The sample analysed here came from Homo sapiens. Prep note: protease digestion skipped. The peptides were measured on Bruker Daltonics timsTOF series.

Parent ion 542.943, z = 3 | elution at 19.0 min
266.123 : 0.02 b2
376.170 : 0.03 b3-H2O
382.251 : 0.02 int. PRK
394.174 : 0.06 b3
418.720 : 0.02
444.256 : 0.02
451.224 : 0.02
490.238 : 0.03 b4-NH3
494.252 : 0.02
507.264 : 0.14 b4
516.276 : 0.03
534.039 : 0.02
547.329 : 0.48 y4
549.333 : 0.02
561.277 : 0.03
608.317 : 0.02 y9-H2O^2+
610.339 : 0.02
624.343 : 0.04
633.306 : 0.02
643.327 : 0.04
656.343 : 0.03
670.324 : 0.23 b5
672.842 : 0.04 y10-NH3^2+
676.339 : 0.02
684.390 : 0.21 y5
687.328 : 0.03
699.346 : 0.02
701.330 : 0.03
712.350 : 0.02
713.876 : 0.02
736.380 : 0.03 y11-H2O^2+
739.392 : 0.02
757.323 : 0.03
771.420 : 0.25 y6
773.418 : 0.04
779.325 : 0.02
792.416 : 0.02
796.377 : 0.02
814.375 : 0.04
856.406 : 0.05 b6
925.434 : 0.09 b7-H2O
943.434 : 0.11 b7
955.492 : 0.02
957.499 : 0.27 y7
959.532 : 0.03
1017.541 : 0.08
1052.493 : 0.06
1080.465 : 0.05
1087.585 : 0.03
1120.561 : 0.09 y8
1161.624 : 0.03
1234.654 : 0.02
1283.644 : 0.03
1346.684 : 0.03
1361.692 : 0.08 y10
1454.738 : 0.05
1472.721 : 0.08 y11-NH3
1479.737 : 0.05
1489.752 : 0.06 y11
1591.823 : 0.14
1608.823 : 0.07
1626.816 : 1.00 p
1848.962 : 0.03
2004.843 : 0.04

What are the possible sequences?
HQQLYWSHPRKF - 99%

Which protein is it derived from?
Small ribosomal subunit protein uS14 (RPS29, P62273), residues 3 to 14.